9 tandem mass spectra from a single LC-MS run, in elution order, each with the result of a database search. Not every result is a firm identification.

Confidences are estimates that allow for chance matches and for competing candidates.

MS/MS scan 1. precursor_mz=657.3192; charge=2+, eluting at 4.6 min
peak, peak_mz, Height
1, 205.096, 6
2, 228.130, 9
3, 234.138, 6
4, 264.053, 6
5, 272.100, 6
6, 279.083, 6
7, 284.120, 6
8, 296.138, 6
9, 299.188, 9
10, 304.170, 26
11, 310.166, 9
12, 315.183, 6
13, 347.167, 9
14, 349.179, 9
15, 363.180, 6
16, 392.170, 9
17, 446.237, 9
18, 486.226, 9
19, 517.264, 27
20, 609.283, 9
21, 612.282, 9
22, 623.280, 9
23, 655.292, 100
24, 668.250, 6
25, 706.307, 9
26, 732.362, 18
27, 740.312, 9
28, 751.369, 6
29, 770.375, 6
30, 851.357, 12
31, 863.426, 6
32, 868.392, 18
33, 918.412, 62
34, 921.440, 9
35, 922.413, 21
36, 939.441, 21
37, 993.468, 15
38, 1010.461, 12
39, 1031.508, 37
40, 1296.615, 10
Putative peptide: unassigned

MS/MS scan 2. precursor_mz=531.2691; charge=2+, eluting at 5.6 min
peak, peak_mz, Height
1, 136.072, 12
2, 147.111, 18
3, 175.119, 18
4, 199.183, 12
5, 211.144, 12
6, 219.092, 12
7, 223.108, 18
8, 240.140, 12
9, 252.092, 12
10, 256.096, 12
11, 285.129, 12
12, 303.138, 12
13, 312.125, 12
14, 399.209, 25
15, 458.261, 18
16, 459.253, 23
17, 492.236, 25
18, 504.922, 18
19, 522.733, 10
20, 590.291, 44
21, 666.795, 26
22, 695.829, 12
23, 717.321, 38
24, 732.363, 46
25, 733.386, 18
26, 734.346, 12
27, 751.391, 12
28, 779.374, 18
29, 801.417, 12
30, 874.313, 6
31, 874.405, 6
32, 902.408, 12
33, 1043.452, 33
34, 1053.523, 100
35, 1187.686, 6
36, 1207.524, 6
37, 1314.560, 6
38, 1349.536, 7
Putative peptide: unidentified

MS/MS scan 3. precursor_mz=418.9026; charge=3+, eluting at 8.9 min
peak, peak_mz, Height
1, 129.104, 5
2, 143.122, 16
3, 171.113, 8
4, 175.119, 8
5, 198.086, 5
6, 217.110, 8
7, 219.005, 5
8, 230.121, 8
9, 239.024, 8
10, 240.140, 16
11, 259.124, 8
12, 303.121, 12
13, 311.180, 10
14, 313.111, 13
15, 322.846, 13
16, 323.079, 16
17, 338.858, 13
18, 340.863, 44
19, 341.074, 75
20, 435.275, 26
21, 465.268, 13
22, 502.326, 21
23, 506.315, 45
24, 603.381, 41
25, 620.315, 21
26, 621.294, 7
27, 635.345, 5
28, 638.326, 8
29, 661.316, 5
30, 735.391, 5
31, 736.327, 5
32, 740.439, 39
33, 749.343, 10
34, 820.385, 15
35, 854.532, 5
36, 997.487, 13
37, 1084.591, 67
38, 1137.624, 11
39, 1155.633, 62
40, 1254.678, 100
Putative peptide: VAGC[+71.0371]IHTLTIR
Estimated confidence: very likely, 85%
Also possible: something else (long shot, 15%)
Formula: C54H95N17O15S
Theoretical neutral mass: 1253.6914 Da
Marked peaks: y1 at 175.119 | y5 at 603.381 | y6 at 740.439 | y9 at 1084.591 | y10 at 1155.633 | b2 at 171.113 | y10-H2O at 1137.624

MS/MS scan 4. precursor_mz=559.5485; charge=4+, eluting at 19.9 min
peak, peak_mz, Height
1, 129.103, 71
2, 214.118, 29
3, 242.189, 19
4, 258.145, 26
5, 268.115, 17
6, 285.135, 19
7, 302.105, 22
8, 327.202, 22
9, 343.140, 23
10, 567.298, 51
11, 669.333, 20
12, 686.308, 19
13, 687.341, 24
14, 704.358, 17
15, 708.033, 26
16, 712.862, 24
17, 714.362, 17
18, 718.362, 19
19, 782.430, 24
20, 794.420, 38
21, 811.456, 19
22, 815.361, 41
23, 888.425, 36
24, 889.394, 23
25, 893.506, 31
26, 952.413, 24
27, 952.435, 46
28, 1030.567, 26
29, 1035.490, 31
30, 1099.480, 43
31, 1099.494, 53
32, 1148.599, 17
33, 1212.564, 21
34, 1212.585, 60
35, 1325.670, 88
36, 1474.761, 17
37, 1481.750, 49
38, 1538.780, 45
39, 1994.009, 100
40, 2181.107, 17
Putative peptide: no peptide assigned

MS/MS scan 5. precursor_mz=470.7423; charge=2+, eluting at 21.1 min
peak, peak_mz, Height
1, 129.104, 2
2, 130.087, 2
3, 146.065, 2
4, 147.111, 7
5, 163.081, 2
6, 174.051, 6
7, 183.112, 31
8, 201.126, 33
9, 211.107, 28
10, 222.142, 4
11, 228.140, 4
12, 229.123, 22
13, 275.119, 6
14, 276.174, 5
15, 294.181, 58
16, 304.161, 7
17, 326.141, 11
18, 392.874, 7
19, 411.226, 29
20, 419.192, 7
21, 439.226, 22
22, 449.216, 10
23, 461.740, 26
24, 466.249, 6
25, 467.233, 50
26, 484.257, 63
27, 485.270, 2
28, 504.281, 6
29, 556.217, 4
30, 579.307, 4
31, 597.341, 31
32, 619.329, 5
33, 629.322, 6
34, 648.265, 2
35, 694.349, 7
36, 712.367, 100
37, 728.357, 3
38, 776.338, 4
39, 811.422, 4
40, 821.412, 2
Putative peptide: no peptide assigned

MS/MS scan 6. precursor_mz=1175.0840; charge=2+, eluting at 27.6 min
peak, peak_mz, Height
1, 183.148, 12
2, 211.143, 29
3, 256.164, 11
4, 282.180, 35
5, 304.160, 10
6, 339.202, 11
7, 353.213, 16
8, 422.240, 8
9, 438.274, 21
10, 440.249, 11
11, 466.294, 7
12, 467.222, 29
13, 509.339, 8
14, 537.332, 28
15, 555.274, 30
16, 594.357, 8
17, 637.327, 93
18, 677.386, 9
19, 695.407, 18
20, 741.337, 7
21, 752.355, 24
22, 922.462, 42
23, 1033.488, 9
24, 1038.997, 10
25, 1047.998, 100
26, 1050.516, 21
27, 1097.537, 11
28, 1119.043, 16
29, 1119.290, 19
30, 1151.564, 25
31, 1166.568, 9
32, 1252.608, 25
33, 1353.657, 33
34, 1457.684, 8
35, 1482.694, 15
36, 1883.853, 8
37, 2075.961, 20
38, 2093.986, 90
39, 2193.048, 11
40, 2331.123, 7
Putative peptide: no reliable match

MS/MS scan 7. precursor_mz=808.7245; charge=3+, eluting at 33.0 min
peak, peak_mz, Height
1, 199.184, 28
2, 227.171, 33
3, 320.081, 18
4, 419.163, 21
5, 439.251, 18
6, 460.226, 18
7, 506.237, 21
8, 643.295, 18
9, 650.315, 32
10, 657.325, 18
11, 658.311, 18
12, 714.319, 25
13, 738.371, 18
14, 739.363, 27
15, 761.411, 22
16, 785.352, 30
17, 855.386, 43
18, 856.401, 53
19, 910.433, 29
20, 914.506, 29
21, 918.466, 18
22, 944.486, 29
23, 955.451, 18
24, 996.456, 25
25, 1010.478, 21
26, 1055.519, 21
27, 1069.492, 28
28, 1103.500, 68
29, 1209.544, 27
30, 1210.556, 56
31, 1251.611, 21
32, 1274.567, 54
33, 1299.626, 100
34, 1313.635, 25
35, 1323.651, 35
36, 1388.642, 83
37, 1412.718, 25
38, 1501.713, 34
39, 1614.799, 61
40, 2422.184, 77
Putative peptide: not identified

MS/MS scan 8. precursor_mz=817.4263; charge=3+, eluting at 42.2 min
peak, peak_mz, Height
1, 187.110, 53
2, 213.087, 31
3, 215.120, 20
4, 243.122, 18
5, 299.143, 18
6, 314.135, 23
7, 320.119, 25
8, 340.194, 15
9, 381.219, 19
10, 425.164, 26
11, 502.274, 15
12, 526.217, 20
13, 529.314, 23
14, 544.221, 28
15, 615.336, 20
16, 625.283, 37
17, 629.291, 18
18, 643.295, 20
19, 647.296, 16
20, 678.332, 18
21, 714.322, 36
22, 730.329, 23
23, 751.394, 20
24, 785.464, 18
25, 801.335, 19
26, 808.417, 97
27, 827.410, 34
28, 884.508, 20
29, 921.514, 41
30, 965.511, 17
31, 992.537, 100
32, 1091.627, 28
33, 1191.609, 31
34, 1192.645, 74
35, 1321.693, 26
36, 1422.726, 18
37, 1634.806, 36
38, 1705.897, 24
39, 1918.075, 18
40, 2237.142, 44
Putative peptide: no confident match

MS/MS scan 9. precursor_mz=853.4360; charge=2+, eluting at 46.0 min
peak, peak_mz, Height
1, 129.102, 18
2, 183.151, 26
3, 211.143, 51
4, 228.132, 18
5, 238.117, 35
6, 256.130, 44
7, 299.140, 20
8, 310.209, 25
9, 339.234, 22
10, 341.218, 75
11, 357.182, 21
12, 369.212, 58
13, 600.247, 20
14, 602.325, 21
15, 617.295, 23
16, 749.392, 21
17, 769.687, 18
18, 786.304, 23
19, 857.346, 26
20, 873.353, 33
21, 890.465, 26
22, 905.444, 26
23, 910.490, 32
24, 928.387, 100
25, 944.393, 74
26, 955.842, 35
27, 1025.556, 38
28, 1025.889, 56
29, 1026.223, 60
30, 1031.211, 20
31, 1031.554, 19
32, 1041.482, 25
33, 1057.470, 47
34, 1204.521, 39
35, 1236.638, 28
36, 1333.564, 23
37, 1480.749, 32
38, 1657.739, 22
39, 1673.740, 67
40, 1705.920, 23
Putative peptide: none found

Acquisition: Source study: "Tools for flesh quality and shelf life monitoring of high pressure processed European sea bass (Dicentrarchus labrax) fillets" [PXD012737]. Sample species: Dicentrarchus labrax. The sample: run type: pooled QC. The digestion used trypsin. Data acquired on TripleTOF 5600.